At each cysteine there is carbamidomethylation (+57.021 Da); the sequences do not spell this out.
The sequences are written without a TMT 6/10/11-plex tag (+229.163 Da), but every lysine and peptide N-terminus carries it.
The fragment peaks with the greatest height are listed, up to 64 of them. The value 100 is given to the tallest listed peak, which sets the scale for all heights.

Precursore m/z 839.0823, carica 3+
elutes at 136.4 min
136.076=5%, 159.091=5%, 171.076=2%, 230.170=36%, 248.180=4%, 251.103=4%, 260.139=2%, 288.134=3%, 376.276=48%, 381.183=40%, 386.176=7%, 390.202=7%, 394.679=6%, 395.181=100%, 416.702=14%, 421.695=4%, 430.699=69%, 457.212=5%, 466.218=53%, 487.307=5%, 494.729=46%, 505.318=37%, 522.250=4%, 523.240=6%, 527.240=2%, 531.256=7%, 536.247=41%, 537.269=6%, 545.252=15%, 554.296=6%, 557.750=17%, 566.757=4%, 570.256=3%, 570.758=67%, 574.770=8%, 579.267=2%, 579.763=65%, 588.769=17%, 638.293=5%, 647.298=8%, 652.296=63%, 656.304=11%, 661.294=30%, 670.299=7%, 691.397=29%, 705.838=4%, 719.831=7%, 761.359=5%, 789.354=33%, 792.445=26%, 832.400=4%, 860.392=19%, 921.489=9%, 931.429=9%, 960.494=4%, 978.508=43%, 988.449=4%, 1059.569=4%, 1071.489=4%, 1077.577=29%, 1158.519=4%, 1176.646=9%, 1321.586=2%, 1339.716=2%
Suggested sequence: CFDHAAGTSYVVGETWEK
Conf.: almost certain
PTMs: only the fixed ones | Molecular formula: C107[13C]8H169N25[15N]2O34S | Backbone bonds with an ion: 17 of 17 | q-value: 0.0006 | From protein: Fibronectin (FN1, P02751) | Position in protein: 186-203 | Residues whose order the peaks leave open: none
Peak assignments: 136.076 imm Y, 159.091 imm W, 230.170 tag ion, 251.103 internal SY, 260.139 internal TW-CO, 288.134 internal TW, 376.276 y1, 386.176 b4-H2O^2, 390.202 b1, 395.181 b4^2, 421.695 b5-H2O^2, 430.699 b5^2, 457.212 b6-H2O^2, 466.218 b6^2, 487.307 y2-H2O, 494.729 b7^2, 505.318 y2, 536.247 b8-H2O^2, 537.269 b2, 545.252 b8^2, 579.763 b9-H2O^2, 588.769 b9^2, 652.296 b3, 661.294 b10-H2O^2, 670.299 b10^2, 691.397 y3, 719.831 b11^2, 761.359 a4, 789.354 b4, 792.445 y4, 832.400 a5, 860.392 b5, 921.489 y5, 931.429 b6, 960.494 y6-H2O, 978.508 y6, 988.449 b7, 1059.569 y7-H2O, 1071.489 b8-H2O, 1077.577 y7, 1158.519 b9-H2O, 1176.646 y8, 1321.586 b10-H2O, 1339.716 y9

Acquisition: Origin (species): Homo sapiens. Sample conditions: material: lung tissue; clinical group: never-smoker lung adenocarcinoma without EGFR or ALK alteration; extract: tryptic peptides, high-pH reversed-phase fraction, global proteome; fraction: 3. For digestion, trypsin was used. Acquisition details: instrument Q Exactive, fragmentation HCD.